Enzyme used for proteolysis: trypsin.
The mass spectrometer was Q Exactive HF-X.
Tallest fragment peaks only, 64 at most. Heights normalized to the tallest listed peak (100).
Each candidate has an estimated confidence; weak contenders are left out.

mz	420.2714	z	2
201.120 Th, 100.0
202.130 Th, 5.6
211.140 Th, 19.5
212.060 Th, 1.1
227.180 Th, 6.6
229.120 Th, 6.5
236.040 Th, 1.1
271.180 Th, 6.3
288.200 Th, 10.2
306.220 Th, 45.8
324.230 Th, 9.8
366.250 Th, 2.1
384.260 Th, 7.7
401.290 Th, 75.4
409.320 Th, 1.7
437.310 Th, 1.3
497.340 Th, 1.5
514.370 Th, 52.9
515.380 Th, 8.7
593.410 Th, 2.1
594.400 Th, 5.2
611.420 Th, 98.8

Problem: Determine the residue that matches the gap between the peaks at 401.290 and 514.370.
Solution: Taking the difference yields 113.080, in agreement with leucine or isoleucine (L/I), residue mass 113.084.

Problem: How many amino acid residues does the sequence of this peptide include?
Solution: Length: 7 residues.

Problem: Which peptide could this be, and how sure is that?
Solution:
  DLPILIR, probability 0.95

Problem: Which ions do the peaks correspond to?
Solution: 201.120 a_2 | 611.420 y_5 | 401.290 y_3 | 514.370 y_4 | 306.220 y_5²⁺ | 288.200 y_2 | 324.230 internal-LPI | 384.260 y_3-NH3 | 229.120 b_2 | 271.180 y_2-NH3 | 594.400 y_5-NH3 | 497.340 y_4-NH3 | 437.310 internal-LPIL

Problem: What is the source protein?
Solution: NADH dehydrogenase [ubiquinone] 1 alpha subcomplex subunit 2 (LOC120099907, D3ZI75), residues 50 to 56; number of other genes with the same peptide: 2.

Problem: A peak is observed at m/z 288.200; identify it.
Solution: Peak m/z 288.200 -> y_2: the last 2 residues (IR), charge 1+.

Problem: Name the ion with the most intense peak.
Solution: Ion: a_2. m/z: 201.120. Corresponds to the first 2 residues (DL), charge 1+, minus CO.

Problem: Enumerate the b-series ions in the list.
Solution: b2.